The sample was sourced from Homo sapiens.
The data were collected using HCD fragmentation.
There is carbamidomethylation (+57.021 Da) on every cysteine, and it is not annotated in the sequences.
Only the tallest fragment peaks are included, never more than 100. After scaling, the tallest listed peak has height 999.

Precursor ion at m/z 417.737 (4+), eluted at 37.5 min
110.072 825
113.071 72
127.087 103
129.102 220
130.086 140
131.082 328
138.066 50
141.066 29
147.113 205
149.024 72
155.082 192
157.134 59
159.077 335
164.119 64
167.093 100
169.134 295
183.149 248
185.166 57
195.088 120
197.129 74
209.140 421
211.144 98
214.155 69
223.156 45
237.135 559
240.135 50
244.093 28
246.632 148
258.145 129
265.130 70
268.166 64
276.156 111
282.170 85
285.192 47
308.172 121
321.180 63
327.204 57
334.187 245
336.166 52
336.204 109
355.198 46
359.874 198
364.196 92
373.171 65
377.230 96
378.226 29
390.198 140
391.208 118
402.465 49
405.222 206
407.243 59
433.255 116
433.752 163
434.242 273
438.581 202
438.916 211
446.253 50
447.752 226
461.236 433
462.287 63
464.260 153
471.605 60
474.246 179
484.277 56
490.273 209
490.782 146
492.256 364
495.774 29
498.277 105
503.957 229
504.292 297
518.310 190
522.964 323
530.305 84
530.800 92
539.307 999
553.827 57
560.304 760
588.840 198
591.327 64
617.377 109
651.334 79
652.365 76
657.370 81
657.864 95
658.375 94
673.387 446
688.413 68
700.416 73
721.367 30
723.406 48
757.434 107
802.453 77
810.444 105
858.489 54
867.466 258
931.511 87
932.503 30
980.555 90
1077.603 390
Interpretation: TGPVHVPLGHIVANEK, 99%
PTMs: none
Theoretical neutral mass: 1666.9155 Da
Matched intensity: 82%
Bond coverage: 15 of 15
Protein: Fanconi anemia core complex-associated protein 24 (FAAP24, Q9BTP7)
Location: 9-24
Species: Homo sapiens
Observed mass: 1666.919 Da
Residues the ladder does not order: none
Fragment annotation:
- y1, 147.113
- y2, 276.156
- y3, 390.198
- y4, 461.236
- y5, 560.304
- y6, 673.387
- y7, 810.444
- y8, 867.466
- y8^2, 434.242
- y9, 980.555
- y9^2, 490.782
- y10, 1077.603
- y10^2, 539.307
- y10^3, 359.874
- y11^2, 588.840
- y12^2, 657.370
- y12^3, 438.581
- y13^3, 471.605
- y14^3, 503.957
- y15^3, 522.964
- b2, 159.077
- b4, 355.198
- b5, 492.256
- b5^2, 246.632
- b6, 591.327
- b9, 858.489
- b10^2, 498.277
- y1-H2O, 129.102
- y1-NH3, 130.086
- y2-H2O, 258.145
- y3-NH3, 373.171
- y10-H2O^2, 530.305
- b2-H2O, 141.066
- b5-H2O, 474.246
- a2, 131.082
- a4, 327.204
- a5, 464.260
- internal GP-CO, 127.087
- internal GP, 155.082
- internal GH-CO, 167.093
- internal PV-CO, 169.134
- internal PL-CO, 183.149
- internal GH, 195.088
- internal PV, 197.129
- internal VH-CO, 209.140
- internal PL, 211.144
- internal VH, 237.135
- internal NE, 244.093
- internal PLG, 268.166
- internal LGH, 308.172
- internal PVH, 334.187
- internal VHV, 336.204
- internal GPVH, 391.208
- internal PLGH, 405.222
- internal GHIV, 407.243
- internal PVHV, 433.255
- internal PLGHI, 518.310
- internal PLGHIV, 617.377
- imm. H, 110.072
- y12^3 13C, 438.916
- y14^3 13C, 504.292